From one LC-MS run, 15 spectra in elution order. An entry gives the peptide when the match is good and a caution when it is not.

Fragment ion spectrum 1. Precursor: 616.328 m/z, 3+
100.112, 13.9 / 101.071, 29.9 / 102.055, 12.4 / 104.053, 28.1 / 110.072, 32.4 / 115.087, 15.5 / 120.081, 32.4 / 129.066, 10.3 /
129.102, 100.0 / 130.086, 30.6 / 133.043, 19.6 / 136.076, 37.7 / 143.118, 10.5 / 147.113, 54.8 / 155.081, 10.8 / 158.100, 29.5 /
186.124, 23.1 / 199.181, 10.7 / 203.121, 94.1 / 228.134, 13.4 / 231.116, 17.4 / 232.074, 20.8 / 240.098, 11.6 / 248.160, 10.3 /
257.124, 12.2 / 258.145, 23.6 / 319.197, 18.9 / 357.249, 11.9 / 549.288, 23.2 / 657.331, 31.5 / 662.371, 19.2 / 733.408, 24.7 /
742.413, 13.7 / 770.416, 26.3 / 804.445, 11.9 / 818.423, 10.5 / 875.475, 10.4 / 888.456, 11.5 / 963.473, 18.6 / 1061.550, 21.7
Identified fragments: 147.11 is y1, 319.20 is y3, 549.29 is y5, 662.37 is y6, 733.41 is y7, 804.45 is y8, 875.48 is y9, 1061.55 is y11, 231.12 is b2, 129.10 is y1-18, 130.09 is y1-17, 203.12 is a2, 186.12 is int(GK), 228.13 is int(VQ), 257.12 is int(QQ), 101.07 is imm(Q), 102.06 is imm(E), 104.05 is imm(M)
Best hit: MVQQLGKGEAAALTETAK picked at isotope +1
Certainty: 95%
Not ruled out: -
PTMs: none
Measured neutral mass: 1845.962 Da (M+1 peak)

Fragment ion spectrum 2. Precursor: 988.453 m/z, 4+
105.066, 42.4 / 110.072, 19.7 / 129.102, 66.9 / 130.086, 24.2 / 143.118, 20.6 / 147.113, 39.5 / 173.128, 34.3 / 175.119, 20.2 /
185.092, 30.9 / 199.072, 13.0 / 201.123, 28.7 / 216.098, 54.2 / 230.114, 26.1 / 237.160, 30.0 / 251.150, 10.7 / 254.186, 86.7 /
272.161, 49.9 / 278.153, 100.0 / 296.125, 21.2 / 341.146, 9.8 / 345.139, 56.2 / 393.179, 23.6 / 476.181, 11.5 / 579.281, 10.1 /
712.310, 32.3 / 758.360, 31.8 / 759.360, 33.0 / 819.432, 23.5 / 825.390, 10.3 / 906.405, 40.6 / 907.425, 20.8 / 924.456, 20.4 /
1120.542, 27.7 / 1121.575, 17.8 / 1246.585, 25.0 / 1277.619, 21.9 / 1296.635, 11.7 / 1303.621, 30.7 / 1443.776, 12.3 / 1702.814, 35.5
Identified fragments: 147.11 is y1, 278.15 is y2, 393.18 is y3, 579.28 is y5, 216.10 is b2, 345.14 is b3, 476.18 is b4, 712.31 is b6, 825.39 is b7, 924.46 is b8, 129.10 is y1-18, 130.09 is y1-17, 1303.62 is y11-17, 199.07 is b2-17, 907.43 is b8-17, 1277.62 is b11-18, 341.15 is int(PDQ), 110.07 is imm(H)
Best hit: SQEMVHLVNKEPSETPDQC(cam)MTADETRNLQSVDMK picked at isotope +3
Certainty: 60%
Not ruled out: SQEMVHLVNKEPSETPDQC(cam)MTADETRN(deam)LQSVDMK picked at isotope +2 10%; SQEMVHLVN(deam)KEPSETPDQC(cam)MTADETRNLQSVDMK picked at isotope +2 10%; none of these 20%
Measured neutral mass: 3949.783 Da (M+3 peak)

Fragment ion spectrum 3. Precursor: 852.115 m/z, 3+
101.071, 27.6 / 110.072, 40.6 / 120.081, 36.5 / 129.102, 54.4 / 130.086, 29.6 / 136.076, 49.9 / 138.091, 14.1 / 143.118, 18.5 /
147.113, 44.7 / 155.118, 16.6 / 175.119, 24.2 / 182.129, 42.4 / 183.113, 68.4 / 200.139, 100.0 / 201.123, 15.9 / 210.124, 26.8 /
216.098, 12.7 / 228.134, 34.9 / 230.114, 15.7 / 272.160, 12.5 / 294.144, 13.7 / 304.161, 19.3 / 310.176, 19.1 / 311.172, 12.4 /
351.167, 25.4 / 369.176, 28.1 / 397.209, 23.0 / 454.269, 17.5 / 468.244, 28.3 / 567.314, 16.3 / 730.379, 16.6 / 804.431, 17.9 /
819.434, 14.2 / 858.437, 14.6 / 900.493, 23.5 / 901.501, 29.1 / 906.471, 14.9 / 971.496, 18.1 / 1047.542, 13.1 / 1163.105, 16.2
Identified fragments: 147.11 is y1, 310.18 is y2, 397.21 is y3, 468.24 is y4, 567.31 is y5, 730.38 is y6, 858.44 is y7, 1163.11 is y21(2+), 228.13 is b2, 129.10 is y1-18, 130.09 is y1-17, 210.12 is b2-18, 311.17 is b3-18, 369.18 is b4-17, 101.07 is a1, 200.14 is a2, 183.11 is int(VT-18), 201.12 is int(VT), 230.11 is int(TQ), 272.16 is int(TGI), 110.07 is imm(H), 120.08 is imm(F), 136.08 is imm(Y)
Best hit: QVTGIITQGARDFGHIQYVASYK picked at isotope +2
Certainty: 90%
Not ruled out: -
PTMs: none
Measured neutral mass: 2553.323 Da (M+2 peak)

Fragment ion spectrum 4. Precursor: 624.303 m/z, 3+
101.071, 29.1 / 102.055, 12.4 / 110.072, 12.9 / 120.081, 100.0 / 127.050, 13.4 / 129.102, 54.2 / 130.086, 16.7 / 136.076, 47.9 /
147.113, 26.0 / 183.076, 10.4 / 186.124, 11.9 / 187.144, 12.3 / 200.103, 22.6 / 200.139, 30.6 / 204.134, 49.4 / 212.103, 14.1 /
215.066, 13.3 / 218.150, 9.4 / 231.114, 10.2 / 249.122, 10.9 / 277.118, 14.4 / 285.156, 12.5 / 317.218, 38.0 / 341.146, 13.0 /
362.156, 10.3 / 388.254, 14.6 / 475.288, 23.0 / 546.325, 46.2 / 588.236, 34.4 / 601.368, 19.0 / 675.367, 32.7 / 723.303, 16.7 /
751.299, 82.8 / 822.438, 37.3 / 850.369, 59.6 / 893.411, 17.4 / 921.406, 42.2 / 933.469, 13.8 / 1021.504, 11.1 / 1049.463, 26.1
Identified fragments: 147.11 is y1, 204.13 is y2, 317.22 is y3, 388.25 is y4, 475.29 is y5, 546.33 is y6, 675.37 is y7, 822.44 is y8, 588.24 is b5, 751.30 is b6, 850.37 is b7, 921.41 is b8, 1049.46 is b9, 129.10 is y1-18, 130.09 is y1-17, 186.12 is y2-18, 933.47 is y9-17, 723.30 is a6, 893.41 is a8, 200.10 is int(AQ), 249.12 is int(FE-28), 277.12 is int(FE), 101.07 is imm(Q), 102.06 is imm(E), 120.08 is imm(F), 136.08 is imm(Y)
Best hit: (cam)-DSGRDYVAQFEASALGK
Certainty: 55%
Not ruled out: DSGRD(cam)YVAQFEASALGK 10%; D(cam)SGRDYVAQFEASALGK 10%; none of these 25%
Measured neutral mass: 1869.887 Da

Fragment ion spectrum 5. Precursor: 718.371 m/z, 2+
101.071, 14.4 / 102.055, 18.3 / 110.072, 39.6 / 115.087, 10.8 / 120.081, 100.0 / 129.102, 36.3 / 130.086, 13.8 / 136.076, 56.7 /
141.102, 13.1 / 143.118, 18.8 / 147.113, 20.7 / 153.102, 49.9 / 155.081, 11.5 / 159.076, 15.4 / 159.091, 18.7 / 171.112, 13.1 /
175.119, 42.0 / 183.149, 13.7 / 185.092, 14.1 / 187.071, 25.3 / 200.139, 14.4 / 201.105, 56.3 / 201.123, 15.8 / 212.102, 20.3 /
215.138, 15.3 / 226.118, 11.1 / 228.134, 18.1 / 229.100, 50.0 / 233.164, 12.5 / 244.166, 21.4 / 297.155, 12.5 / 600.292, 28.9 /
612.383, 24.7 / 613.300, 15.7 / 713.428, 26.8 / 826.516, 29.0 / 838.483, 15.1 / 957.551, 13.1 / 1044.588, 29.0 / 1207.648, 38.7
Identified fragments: 175.12 is y1, 612.38 is y5, 713.43 is y6, 826.52 is y7, 957.55 is y8, 1044.59 is y9, 1207.65 is y10, 229.10 is b2, 201.11 is a2, 136.08 is imm(Y)
Best hit: PMYSMITPNILR
Certainty: 99%
Not ruled out: -
PTMs: none
Measured neutral mass: 1434.727 Da

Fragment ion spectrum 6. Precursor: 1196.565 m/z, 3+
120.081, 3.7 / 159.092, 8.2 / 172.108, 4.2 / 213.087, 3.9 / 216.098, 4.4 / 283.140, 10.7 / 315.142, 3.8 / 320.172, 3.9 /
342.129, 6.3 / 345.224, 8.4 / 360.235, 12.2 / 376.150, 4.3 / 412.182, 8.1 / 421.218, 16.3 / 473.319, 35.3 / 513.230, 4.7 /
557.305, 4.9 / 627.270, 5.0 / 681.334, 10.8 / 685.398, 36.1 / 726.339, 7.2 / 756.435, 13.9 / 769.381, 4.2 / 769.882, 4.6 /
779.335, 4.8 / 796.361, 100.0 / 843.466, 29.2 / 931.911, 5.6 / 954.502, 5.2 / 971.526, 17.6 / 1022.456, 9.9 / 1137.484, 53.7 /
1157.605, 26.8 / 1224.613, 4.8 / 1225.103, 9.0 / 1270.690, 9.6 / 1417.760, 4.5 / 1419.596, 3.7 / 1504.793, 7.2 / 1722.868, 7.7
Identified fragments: 360.24 is y3, 473.32 is y4, 685.40 is y6, 756.44 is y7, 843.47 is y8, 971.53 is y9, 1157.61 is y10, 1270.69 is y11, 1417.76 is y12, 1504.79 is y13, 1722.87 is y15, 320.17 is b2, 421.22 is b3, 681.33 is b5, 796.36 is b6, 1022.46 is b8, 1137.48 is b9, 931.91 is b16(2+), 172.11 is y3-17(2+), 954.50 is y9-17, 779.34 is b6-17, 213.09 is int(DP), 216.10 is int(TN), 283.14 is int(PGQ), 342.13 is int(DPE), 376.15 is int(PYD), 412.18 is int(PGQE), 513.23 is int(PGQET), 627.27 is int(PGQETN), 120.08 is imm(F), 159.09 is imm(W)
Best hit: RYTPYDPEDPGQETNVSMSFIWQSAPDIGRK picked at isotope +3
Certainty: 99%
Not ruled out: -
PTMs: none
Measured neutral mass: 3586.673 Da (M+3 peak)

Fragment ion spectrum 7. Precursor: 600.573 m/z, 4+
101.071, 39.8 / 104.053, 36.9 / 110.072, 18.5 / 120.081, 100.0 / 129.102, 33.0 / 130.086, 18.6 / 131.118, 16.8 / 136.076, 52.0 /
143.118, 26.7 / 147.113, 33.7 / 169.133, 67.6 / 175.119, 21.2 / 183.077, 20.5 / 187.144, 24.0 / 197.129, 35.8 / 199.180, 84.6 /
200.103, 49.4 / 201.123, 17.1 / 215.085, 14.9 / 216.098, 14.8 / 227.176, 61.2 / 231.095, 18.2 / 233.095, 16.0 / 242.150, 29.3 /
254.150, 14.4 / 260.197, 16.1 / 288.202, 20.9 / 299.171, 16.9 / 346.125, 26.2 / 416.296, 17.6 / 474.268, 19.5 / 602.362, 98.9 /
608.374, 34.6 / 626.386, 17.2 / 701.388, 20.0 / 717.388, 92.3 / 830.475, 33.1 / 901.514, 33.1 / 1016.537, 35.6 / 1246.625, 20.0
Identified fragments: 147.11 is y1, 260.20 is y2, 416.30 is y3, 602.36 is y5, 717.39 is y6, 830.48 is y7, 901.51 is y8, 1016.54 is y9, 1246.63 is y11, 227.18 is b2, 626.39 is b6, 129.10 is y1-18, 130.09 is y1-17, 608.37 is b6-18, 199.18 is a2, 169.13 is int(PV-28), 197.13 is int(PV), 200.10 is int(AQ), 215.09 is int(MT-18), 231.10 is int(TE), 233.10 is int(MT), 242.15 is int(LQ), 299.17 is int(LQG), 346.13 is int(TED), 101.07 is imm(Q), 104.05 is imm(M)
Best hit: ILLQGTPVAQMTEDAIDGERLK picked at isotope +1
Certainty: 99%
Not ruled out: -
PTMs: none
Measured neutral mass: 2398.263 Da (M+1 peak)

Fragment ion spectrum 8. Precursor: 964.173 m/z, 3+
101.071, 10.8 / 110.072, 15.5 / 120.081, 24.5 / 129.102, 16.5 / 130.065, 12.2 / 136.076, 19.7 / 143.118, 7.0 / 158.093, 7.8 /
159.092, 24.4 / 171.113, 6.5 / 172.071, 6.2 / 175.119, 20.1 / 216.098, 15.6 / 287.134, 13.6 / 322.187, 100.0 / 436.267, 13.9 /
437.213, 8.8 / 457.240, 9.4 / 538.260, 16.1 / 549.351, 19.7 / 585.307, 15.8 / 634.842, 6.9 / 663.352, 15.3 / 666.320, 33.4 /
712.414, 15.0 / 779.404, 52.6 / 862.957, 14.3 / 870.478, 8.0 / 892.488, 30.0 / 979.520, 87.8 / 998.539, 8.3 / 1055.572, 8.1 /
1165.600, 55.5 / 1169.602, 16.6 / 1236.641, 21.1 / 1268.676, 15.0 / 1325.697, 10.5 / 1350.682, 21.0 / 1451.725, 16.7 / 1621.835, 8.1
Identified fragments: 175.12 is y1, 322.19 is y2, 437.21 is y3, 538.26 is y4, 666.32 is y5, 779.40 is y6, 892.49 is y7, 979.52 is y8, 1165.60 is y9, 1236.64 is y10, 1350.68 is y11, 1451.73 is y12, 1621.84 is y14, 436.27 is b4, 549.35 is b5, 712.41 is b6, 870.48 is b8, 998.54 is b9, 1055.57 is b10, 1169.60 is b11, 585.31 is b11(2+), 1268.68 is b12, 634.84 is b12(2+), 1325.70 is b13, 663.35 is b13(2+), 862.96 is b17(2+), 158.09 is y1-17, 143.12 is int(GL-28), 171.11 is int(GL), 172.07 is int(GN), 216.10 is int(TN), 287.13 is int(GTQ), 101.07 is imm(Q), 110.07 is imm(H), 120.08 is imm(F), 136.08 is imm(Y), 159.09 is imm(W)
Best hit: KGLHLYGTQGNVGLTNAWSIIQTDFR picked at isotope +1
Certainty: 99%
Not ruled out: -
PTMs: none
Measured neutral mass: 2889.497 Da (M+1 peak)

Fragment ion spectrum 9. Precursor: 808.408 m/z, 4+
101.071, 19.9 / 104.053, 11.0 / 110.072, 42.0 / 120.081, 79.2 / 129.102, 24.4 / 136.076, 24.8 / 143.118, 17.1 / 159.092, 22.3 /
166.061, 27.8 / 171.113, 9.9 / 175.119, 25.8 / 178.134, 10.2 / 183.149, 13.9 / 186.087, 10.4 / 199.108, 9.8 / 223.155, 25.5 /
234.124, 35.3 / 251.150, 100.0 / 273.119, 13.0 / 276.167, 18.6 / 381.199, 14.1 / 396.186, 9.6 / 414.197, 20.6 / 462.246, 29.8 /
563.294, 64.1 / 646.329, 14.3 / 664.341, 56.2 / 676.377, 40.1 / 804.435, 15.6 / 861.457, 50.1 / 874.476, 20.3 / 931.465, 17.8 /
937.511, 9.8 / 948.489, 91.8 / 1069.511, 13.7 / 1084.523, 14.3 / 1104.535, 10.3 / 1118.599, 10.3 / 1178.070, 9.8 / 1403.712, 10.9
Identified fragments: 175.12 is y1, 276.17 is y2, 462.25 is y3, 563.29 is y4, 676.38 is y5, 804.44 is y6, 861.46 is y7, 948.49 is y8, 1118.60 is y10, 1403.71 is y13, 1104.54 is y19(2+), 1178.07 is y20(2+), 251.15 is b2, 664.34 is b6, 381.20 is b7(2+), 874.48 is b8, 1084.52 is b19(2+), 931.47 is y8-17, 646.33 is b6-18, 223.16 is a2, 143.12 is int(GI-28), 171.11 is int(GI), 186.09 is int(GQ), 199.11 is int(PT), 273.12 is int(SGQ), 414.20 is int(PTSQ), 101.07 is imm(Q), 104.05 is imm(M), 110.07 is imm(H), 120.08 is imm(F), 159.09 is imm(W)
Best hit: LHPTSQPLFAFEWRDPGMGISGQLTWTR picked at isotope +2
Certainty: 99%
Not ruled out: -
PTMs: none
Measured neutral mass: 3229.603 Da (M+2 peak)

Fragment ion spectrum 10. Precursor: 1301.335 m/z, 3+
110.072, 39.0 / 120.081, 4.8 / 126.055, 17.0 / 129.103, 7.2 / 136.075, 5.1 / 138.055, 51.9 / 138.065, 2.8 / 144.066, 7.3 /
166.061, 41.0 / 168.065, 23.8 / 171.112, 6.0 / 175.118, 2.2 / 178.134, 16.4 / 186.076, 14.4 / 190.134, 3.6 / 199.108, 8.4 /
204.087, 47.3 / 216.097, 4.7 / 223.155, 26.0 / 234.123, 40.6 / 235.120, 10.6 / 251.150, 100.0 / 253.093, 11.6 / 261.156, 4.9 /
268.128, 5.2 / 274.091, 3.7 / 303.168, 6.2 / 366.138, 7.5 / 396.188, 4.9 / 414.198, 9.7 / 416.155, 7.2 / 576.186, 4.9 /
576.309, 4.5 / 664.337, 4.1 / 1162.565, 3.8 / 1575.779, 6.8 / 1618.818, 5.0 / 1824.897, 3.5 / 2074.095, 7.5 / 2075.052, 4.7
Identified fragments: 576.31 is y5, 2074.10 is y19, 1824.90 is y32(2+), 251.15 is b2, 664.34 is b6, 129.10 is y1-18, 223.16 is a2, 414.20 is int(PTSQ), 110.07 is imm(H), 120.08 is imm(F)
Best hit: LHPTSQPLFAFEWRDPGMGISGQLTWTRLPQGFK picked at isotope +3
Certainty: 55%
Not ruled out: none of these 45%
Measured neutral mass: 3900.983 Da (M+3 peak)

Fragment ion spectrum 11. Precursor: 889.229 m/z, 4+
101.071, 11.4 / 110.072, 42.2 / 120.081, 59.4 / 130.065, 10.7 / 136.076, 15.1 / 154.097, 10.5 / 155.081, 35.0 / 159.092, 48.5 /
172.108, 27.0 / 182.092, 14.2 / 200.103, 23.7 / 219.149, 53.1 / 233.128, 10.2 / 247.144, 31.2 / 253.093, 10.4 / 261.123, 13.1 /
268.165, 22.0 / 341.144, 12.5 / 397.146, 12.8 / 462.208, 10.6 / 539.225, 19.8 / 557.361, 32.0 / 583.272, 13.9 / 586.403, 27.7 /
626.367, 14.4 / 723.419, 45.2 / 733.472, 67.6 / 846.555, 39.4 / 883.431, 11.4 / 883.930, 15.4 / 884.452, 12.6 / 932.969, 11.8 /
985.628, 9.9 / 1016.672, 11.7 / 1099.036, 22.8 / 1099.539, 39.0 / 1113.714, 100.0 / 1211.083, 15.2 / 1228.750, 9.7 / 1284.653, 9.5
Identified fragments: 586.40 is y5, 733.47 is y6, 846.56 is y7, 1113.71 is y10, 557.36 is y10(2+), 1228.75 is y11, 200.10 is b2, 182.09 is b2-18, 1211.08 is b21-17(2+), 101.07 is a1, 172.11 is a2, 155.08 is int(PG), 253.09 is int(HD), 268.17 is int(PGL), 397.15 is int(SGHD), 110.07 is imm(H), 120.08 is imm(F), 136.08 is imm(Y), 159.09 is imm(W)
Best hit: QATSWVTGHWWGLRLYVSGHDPGLIFGIRLK picked at isotope +3
Certainty: 60%
Not ruled out: none of these 40%
Measured neutral mass: 3552.887 Da (M+3 peak)

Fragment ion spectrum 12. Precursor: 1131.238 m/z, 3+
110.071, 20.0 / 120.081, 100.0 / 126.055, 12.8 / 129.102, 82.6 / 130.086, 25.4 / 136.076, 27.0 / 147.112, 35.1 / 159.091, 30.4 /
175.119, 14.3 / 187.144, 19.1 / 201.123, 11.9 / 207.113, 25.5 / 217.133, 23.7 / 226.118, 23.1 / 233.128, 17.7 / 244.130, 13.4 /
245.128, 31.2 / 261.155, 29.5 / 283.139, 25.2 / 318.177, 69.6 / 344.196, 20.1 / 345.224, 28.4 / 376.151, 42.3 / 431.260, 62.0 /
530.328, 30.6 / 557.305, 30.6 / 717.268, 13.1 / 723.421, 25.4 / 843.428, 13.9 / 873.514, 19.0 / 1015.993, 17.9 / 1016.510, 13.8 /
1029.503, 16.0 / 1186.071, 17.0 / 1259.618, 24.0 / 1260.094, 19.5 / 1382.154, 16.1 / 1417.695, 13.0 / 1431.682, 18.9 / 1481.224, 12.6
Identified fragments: 147.11 is y1, 261.16 is y2, 318.18 is y3, 431.26 is y4, 530.33 is y5, 873.51 is y8, 1015.99 is b17(2+), 1260.09 is b21(2+), 1382.15 is b23(2+), 1431.68 is b24(2+), 1481.22 is b25(2+), 129.10 is y1-18, 130.09 is y1-17, 244.13 is y2-17, 187.14 is a2, 217.13 is int(FP-28), 245.13 is int(FP), 344.20 is int(PFV), 120.08 is imm(F), 159.09 is imm(W)
Best hit: TLDSWRDEFLIQASPRDPEN(deam)FPFVVLGNK
Certainty: 60%
Not ruled out: none of these 40%
Measured neutral mass: 3390.692 Da

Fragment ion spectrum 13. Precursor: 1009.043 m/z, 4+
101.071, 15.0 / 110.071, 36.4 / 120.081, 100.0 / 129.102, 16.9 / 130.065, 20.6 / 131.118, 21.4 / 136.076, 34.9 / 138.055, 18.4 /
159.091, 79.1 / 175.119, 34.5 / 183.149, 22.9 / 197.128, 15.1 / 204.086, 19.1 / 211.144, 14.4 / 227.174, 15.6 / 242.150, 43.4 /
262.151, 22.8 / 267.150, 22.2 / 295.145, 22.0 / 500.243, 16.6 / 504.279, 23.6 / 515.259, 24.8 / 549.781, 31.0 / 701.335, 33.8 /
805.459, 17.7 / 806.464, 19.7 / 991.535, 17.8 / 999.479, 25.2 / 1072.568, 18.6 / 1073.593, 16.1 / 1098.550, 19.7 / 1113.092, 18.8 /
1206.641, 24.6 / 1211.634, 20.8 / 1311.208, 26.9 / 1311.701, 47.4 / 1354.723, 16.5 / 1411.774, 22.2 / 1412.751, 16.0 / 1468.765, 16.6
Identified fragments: 175.12 is y1, 991.54 is y18(2+), 1113.09 is y21(2+), 1311.21 is y25(2+), 1354.72 is y26(2+), 1073.59 is y31(3+), 1311.70 is y38(3+), 999.48 is b10, 500.24 is b10(2+), 1098.55 is b11, 549.78 is b11(2+), 1211.63 is b12, 1411.77 is b14, 120.08 is b2-17(2+), 183.15 is int(PL-28), 211.14 is int(PL), 227.17 is int(LL), 242.15 is int(LGA), 515.26 is int(EQRT), 101.07 is imm(Q), 110.07 is imm(H)
Best hit: VRSGESPTANVLLSPLSVATALSALSLGAEQRTESNIHR picked at isotope +1
Certainty: 90%
Not ruled out: -
PTMs: none
Measured neutral mass: 4032.143 Da (M+1 peak)

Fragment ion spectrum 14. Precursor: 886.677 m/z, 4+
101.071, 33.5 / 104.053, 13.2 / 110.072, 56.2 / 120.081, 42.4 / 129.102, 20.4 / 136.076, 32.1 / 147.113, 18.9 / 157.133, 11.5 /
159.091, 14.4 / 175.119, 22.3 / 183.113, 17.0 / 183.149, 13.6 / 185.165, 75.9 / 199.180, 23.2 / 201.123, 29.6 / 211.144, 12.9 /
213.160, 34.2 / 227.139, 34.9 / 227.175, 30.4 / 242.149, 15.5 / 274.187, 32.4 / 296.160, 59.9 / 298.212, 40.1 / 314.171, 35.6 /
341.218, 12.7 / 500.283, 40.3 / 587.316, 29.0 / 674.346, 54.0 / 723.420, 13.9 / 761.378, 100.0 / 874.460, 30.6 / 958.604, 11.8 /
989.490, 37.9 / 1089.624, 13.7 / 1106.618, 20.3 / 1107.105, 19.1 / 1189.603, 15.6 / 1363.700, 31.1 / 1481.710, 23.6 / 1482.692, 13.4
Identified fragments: 175.12 is y1, 274.19 is y2, 500.28 is y4, 587.32 is y5, 674.35 is y6, 761.38 is y7, 874.46 is y8, 989.49 is y9, 1189.60 is y11, 1481.71 is y13, 213.16 is b2, 341.22 is b3, 185.17 is a2, 183.11 is int(TV-18), 201.12 is int(TV), 242.15 is int(LQ), 101.07 is imm(Q), 110.07 is imm(H), 120.08 is imm(F), 136.08 is imm(Y)
Best hit: VLQSEFC(cam)NAVREVYEHVYETVDISSSPEVR picked at isotope +2
Certainty: 80%
Not ruled out: VLQSEFC(cam)N(deam)AVREVYEHVYETVDISSSPEVR picked at isotope +1 10%
Measured neutral mass: 3542.679 Da (M+2 peak)

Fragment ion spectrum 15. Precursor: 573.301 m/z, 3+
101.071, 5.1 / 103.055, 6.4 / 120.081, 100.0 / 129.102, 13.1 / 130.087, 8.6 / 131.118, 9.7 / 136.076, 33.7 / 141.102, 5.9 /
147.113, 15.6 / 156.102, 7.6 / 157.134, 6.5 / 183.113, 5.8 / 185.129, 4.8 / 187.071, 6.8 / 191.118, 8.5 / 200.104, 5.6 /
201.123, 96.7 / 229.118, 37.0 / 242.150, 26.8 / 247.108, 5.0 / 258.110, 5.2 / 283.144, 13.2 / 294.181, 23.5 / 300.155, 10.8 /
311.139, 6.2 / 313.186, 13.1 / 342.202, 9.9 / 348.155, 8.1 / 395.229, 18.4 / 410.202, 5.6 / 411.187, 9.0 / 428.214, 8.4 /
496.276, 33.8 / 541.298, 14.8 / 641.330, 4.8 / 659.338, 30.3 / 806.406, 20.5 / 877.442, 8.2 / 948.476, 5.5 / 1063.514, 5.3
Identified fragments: 147.11 is y1, 294.18 is y2, 395.23 is y3, 496.28 is y4, 659.34 is y5, 806.41 is y6, 877.44 is y7, 948.48 is y8, 1063.51 is y9, 229.12 is b2, 342.20 is b3, 541.30 is b5, 129.10 is y1-18, 130.09 is y1-17, 641.33 is y5-18, 201.12 is a2, 157.13 is int(AL-28), 185.13 is int(AL), 187.07 is int(DA), 200.10 is int(QA), 242.15 is int(LQ), 258.11 is int(DAA), 283.14 is int(FY-28), 300.16 is int(ALD), 311.14 is int(FY), 313.19 is int(LQA), 428.21 is int(QALD), 101.07 is imm(Q), 120.08 is imm(F), 136.08 is imm(Y)
Best hit: DILQALDAAFYTTFK picked at isotope +1
Certainty: 99%
Not ruled out: -
PTMs: none
Measured neutral mass: 1716.881 Da (M+1 peak)

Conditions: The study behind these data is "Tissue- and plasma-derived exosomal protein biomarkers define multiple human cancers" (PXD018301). Organisms in this study: Homo sapiens and Mus musculus. Conditions of this sample: strain: Pan02 (pancreatic cancer cell line); material: exosomes from cell culture supernatant; extract: sequential ultracentrifugation, tryptic digest. Protease: trypsin. Fragmentation: HCD.